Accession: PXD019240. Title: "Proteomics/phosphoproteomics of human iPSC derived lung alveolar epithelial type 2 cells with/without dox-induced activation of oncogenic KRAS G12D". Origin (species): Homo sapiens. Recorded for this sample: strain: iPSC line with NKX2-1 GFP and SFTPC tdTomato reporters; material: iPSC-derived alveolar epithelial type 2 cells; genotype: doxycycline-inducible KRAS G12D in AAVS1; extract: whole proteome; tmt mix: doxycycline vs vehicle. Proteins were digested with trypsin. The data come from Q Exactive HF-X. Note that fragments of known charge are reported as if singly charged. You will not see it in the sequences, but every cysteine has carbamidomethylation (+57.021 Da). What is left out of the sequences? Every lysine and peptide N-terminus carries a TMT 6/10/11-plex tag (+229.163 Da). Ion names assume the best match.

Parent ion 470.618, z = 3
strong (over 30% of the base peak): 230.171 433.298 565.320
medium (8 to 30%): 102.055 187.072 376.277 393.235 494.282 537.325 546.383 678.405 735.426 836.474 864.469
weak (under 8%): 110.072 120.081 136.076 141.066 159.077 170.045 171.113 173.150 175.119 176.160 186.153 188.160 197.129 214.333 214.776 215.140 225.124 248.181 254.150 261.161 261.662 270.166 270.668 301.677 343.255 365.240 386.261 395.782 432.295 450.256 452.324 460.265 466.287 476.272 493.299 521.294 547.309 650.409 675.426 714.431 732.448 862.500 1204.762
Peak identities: {"376.28": "y1", "433.30": "y2", "546.38": "y3", "675.43": "y4", "732.45": "y5", "393.24": "b1", "494.28": "b2", "565.32": "b3", "678.41": "b4", "735.43": "b5", "864.47": "b6", "714.43": "y5-H2O", "476.27": "b2-H2O", "547.31": "b3-H2O", "365.24": "a1", "466.29": "a2", "537.33": "a3", "650.41": "a4", "836.47": "a6", "159.08": "internal GE-CO", "171.11": "internal IG", "187.07": "internal GE", "102.06": "imm E", "136.08": "imm Y", "230.17": "cleaved tag"}
ID: YTAIGELGK, very high, 99%
Mods: only the fixed ones
Chemical formula: C59[13C]8H110N12[15N]2O18
Share of listed intensity explained: 84%
Bonds covered: 8 of 8
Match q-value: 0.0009
From protein: Pseudouridylate synthase TRUB1 (TRUB1, Q8WWH5)
Observed mass: 1408.832 Da
Residues the ladder does not order: none